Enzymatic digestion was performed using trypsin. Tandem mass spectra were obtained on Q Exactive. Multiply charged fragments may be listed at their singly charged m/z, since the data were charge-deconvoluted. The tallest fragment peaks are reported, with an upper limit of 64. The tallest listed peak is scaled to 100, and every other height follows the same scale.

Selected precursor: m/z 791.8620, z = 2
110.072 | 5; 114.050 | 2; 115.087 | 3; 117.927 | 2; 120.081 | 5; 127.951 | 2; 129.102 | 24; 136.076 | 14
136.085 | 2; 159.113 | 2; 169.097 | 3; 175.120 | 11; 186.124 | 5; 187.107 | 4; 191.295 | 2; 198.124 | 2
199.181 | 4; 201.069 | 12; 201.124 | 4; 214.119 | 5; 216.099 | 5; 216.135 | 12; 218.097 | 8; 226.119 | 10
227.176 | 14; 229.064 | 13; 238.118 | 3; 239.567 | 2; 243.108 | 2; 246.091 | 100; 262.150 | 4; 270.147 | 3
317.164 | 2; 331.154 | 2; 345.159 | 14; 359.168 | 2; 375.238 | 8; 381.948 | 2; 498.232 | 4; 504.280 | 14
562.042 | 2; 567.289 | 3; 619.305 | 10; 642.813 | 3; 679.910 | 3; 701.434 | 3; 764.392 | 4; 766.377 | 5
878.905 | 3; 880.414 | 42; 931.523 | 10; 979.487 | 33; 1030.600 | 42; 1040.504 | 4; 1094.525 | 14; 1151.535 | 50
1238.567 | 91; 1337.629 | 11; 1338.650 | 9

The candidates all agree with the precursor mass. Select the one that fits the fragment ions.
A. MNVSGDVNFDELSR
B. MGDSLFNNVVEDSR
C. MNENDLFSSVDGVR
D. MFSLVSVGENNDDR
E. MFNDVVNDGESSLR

A - MNVSGDVNFDELSR. Ion types: b and y; matched: 14 for A, 2 for B, 3 for C, 2 for D and 2 for E.

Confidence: very high, 99%
Peak identities:
120.081	imm(F)
159.113	int. VS-CO
169.097	int. VS-H2O
175.120	y1
186.124	int. NV-CO
187.107	int. VS
201.124	int. LS
214.119	int. NV
218.097	a2
229.064	b2-NH3
246.091	b2
262.150	y2
317.164	a3
345.159	b3
375.238	y3
504.280	y4
619.305	y5
766.377	y6
880.414	y7
979.487	y8
1094.525	y9
1151.535	y10
1238.567	y11
1337.629	y12